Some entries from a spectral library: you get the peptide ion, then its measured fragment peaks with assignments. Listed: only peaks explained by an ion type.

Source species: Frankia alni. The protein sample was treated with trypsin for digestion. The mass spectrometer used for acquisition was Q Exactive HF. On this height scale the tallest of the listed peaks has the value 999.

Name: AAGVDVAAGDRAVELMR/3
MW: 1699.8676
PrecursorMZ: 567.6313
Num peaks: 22
129.066 21 internal-AG
129.102 433 internal-GV-CO
143.082 229 b(2)
143.118 126 internal-VA-CO
157.096 30 internal-GV
171.112 39 internal-VA
175.119 223 y(1)
200.103 204 b(3)
228.134 25 internal-AGV
272.122 83 internal-GVD
419.240 71 y(3)
437.748 102 y(7)^2
523.774 41 y(9)^2
559.294 158 y(10)^2
594.812 378 y(11)^2
644.344 430 y(12)^2
701.859 999 y(13)^2
718.380 27 y(6)
751.397 154 y(14)^2
771.378 25 y(15)-NH3^2
779.903 858 y(15)^2
815.418 122 y(16)^2
Conf.: 99%

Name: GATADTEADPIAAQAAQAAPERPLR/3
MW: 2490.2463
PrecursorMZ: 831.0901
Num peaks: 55
173.092 97 internal-AT
175.119 54 y(1)
185.092 70 internal-DP-CO
199.071 18 internal-DT-H2O
202.119 17 a(3)
212.103 366 b(3)-H2O
213.085 14 internal-DP
217.082 51 internal-DT
230.113 315 b(3)
231.096 37 internal-TE
270.109 58 internal-TAD-H2O
273.156 33 a(4)
283.140 273 b(4)-H2O
288.119 234 internal-TAD
301.151 61 b(4)
359.157 34 internal-ATAD
385.255 45 y(3)
388.181 13 a(5)
389.167 35 internal-TADT
398.166 160 b(5)-H2O
416.176 93 b(5)
417.164 59 internal-ADTE
499.215 88 b(6)-H2O
517.226 70 b(6)
541.356 56 y(4)
628.256 93 b(7)-H2O
646.266 44 b(7)
654.364 39 y(12)^2
689.878 61 y(13)^2
699.293 51 b(8)-H2O
717.300 20 b(8)
725.397 161 y(14)^2
750.427 43 y(6)-NH3
781.943 48 y(15)^2
814.326 19 b(9)-H2O
821.464 35 y(7)-NH3
821.955 51 y(16)-NH3^2
825.418 17 p-NH3^3
878.981 14 y(17)-H2O^2
879.471 35 y(17)-NH3^2
887.981 738 y(17)^2
923.500 999 y(18)^2
979.015 79 y(19)-H2O^2
988.022 667 y(19)^2
1029.537 40 y(20)-H2O^2
1030.033 61 y(20)-NH3^2
1038.546 854 y(20)^2
1087.057 169 y(21)-H2O^2
1091.606 15 y(10)-NH3
1096.061 915 y(21)^2
1122.583 68 y(22)-H2O^2
1123.069 80 y(22)-NH3^2
1131.584 341 y(22)^2
1182.109 56 y(23)^2
1432.766 13 y(14)-NH3
Conf.: 99%

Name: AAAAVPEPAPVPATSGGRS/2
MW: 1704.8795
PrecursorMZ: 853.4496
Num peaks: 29
143.082 31 b(2)
169.098 49 internal-PA
197.129 49 internal-VP
199.108 31 internal-PE-CO
214.118 175 b(3)
227.102 95 internal-PE
242.149 47 internal-AAV
257.161 85 a(4)
268.165 46 internal-AVP
285.156 481 b(4)
313.186 173 internal-AAAV
339.201 63 internal-AAVP
356.229 146 a(5)
365.217 33 internal-PAPV
384.223 153 b(5)
395.193 52 internal-PEPA
464.746 58 y(10)^2
548.790 206 y(12)^2
564.272 10 y(6)
591.311 32 internal-PEPAPV
661.838 122 y(14)^2
711.367 35 y(15)^2
732.365 175 y(8)
928.485 162 y(10)
999.527 11 y(11)
1096.574 300 y(12)
1225.613 28 y(13)
1305.632 13 y(14)-NH3
1322.671 999 y(14)
Conf.: 99%

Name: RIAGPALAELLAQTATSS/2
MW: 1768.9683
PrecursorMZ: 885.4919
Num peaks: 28
175.072 71 y(2)-H2O
193.082 114 y(2)
226.119 150 internal-AGP
256.129 68 internal-TAT-H2O
274.140 133 internal-TAT
283.140 384 internal-AQT-H2O
294.130 169 y(3)
301.151 150 internal-AQT
341.229 140 b(3)
440.258 548 b(9)^2
448.204 162 y(5)-H2O
466.212 67 y(5)
496.798 868 b(10)^2
553.341 627 b(11)^2
566.339 136 b(6)
588.860 307 b(12)^2
679.427 296 b(7)
694.409 519 b(14)-H2O^2
703.415 319 b(14)^2
750.467 227 b(8)
879.506 716 b(9)
992.595 825 b(10)
1105.676 965 b(11)
1176.723 999 b(12)
1276.773 70 a(13)
1304.766 529 b(13)
1405.816 172 b(14)
1476.858 173 b(15)
Conf.: 99%

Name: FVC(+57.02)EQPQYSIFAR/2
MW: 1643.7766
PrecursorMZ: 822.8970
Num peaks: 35
120.081 156 imm. F
133.043 145 imm. C(cam)
136.075 39 imm. Y
173.128 14 internal-SI-CO
175.119 96 y(1)
201.123 14 internal-SI
219.149 200 a(2)
226.118 15 internal-QP
246.156 36 y(2)
247.144 87 b(2)
258.108 33 internal-EQ
260.106 28 internal-VC(+57.02)
262.085 54 internal-C(+57.02)E-CO
290.080 185 internal-C(+57.02)E
393.224 81 y(3)
400.127 36 internal-C(+57.02)EQ-H2O
407.175 126 b(3)
418.139 204 internal-C(+57.02)EQ
491.262 16 y(8)^2
506.309 35 y(4)
517.211 11 internal-VC(+57.02)EQ
536.220 45 b(4)
546.290 53 y(9)-H2O^2
593.342 114 y(5)
664.279 17 b(5)
691.321 11 y(11)-NH3^2
756.398 76 y(6)
884.458 35 y(7)
964.489 16 y(8)-NH3
981.515 999 y(8)
1092.546 53 y(9)-NH3
1109.573 155 y(9)
1238.617 123 y(10)
1381.620 16 b(11)-H2O
1398.641 159 y(11)
Conf.: 99%